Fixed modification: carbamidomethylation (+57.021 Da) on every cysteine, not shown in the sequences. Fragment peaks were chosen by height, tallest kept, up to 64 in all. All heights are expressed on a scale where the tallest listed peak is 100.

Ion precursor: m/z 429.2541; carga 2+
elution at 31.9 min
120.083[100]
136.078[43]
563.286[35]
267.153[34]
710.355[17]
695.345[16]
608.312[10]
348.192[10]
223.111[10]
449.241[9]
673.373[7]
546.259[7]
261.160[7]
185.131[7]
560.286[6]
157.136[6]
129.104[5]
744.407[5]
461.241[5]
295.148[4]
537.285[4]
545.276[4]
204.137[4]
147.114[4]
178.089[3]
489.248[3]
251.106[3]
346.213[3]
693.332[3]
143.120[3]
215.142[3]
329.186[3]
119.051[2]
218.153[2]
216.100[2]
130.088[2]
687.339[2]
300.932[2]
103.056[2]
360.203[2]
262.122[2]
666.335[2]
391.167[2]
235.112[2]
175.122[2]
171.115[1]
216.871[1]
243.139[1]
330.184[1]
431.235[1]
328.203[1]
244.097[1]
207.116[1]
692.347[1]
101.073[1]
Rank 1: IALAEANR (0.90)
PTMs: none
Elemental formula: C36H64N12O12
Calculated monoisotopic mass: 856.4767 Da
Error: +19.8 ppm
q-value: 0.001
Protein match: Bifunctional protein GlmU (glmU, A0AAW8R9D3)
Position in protein: 231-238
Residues the ladder does not order: A6-N7
Peak annotations: 157.14 a2; 175.12 y1; 185.13 b2; 360.20 y3; 489.25 y4; 560.29 y5; 673.37 y6; 744.41 y7
Another precursor seems to contribute: YSFDQAK, charge 2, m/z 429.71; its peaks: 147.11 y1; 218.15 y2; 251.11 b2; 346.21 y3; 461.24 y4; 608.31 y5; 695.35 y6

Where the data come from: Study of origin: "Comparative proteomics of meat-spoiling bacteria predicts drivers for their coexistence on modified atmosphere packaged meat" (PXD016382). Experimental condition: material: bacterial cells; medium: meat simulation medium; time: exponential growth phase. Protein cleavage by trypsin. Mass spectrometer: Q Exactive HF-X. Fragmentation method: HCD.